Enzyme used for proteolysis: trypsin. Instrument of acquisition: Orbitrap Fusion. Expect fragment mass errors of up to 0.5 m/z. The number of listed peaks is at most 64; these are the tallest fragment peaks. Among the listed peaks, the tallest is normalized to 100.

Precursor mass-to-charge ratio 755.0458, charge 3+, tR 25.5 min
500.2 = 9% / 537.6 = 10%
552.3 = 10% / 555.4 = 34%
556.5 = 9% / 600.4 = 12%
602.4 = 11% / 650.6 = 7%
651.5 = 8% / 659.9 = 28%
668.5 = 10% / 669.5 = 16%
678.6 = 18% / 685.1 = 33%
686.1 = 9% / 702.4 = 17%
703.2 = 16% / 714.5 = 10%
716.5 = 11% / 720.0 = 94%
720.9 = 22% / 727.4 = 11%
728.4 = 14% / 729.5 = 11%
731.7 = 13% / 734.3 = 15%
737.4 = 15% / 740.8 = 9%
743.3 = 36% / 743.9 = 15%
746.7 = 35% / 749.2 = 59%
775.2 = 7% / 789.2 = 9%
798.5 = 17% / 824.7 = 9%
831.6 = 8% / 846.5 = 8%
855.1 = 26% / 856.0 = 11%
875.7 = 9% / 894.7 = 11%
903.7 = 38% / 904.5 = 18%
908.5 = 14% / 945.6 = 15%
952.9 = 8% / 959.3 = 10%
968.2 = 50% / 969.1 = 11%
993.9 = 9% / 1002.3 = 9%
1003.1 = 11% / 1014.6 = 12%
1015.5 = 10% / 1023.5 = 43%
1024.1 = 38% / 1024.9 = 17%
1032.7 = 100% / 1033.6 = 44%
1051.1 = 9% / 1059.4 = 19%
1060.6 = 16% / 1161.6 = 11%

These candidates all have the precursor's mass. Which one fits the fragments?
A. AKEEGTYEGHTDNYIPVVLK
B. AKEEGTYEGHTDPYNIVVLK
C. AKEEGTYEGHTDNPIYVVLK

Chosen: A (AKEEGTYEGHTDNYIPVVLK).

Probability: 0.99
Labelled peaks:
1032.7: y18++
749.2: parent-H2O+++
968.2: y17++
903.7: y16++ or b16++
743.3: y13++
555.4: y5
659.9: b12++
855.1: b15++
678.6: y12++
798.5: b14++
945.6: y8
908.5: b8
1161.6: y10
602.4: b11++
668.5: y6
824.7: y14++
556.5: y5 iso1
952.9: b17++
831.6: y7